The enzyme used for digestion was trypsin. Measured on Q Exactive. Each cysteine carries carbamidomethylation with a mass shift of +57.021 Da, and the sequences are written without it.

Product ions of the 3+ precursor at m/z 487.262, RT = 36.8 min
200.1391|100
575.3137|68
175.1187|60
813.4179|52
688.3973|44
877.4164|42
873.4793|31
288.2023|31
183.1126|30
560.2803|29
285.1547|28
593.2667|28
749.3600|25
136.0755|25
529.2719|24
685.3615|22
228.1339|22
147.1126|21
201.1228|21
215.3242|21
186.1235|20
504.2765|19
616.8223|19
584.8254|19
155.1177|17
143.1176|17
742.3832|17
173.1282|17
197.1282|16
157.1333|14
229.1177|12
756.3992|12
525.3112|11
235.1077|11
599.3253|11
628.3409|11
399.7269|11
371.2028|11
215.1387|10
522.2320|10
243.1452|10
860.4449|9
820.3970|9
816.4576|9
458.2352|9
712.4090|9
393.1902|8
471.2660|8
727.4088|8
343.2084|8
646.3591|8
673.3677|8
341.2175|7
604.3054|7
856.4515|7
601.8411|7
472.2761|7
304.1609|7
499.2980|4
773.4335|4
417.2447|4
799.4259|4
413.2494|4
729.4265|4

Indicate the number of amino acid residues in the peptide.
Number of residues: 15.

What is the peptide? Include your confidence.
NLLGGKGAGVAEM[Oxidation]AR
Confidence in the match: confident

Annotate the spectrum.
175.1187: y1 +R, 393.1902: y3 +M[Oxidation]A, 522.2320: y4 +E, 593.2667: y5 +A, 749.3600: y7 +GV, 820.3970: y8 +A, 877.4164: y9 +G, 560.2803: y12²⁺ +GGK, 616.8223: y13²⁺ +L, 673.3677: y14²⁺ +L, 228.1339: b2 +NL, 341.2175: b3 +L, 458.2352: y4-CH4SO, 529.2719: y5-CH4SO, 628.3409: y6-CH4SO, 685.3615: y7-CH4SO, 756.3992: y8-CH4SO, 813.4179: y9-CH4SO, 584.8254: y13-CH4SO²⁺, 200.1391: a2, 243.1452: internal GGK, 285.1547: internal GAGV

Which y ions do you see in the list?
y1, y3, y4, y5, y7, y8, y9, y12, y13 and y14.

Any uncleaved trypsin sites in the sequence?
missed=1; after K6.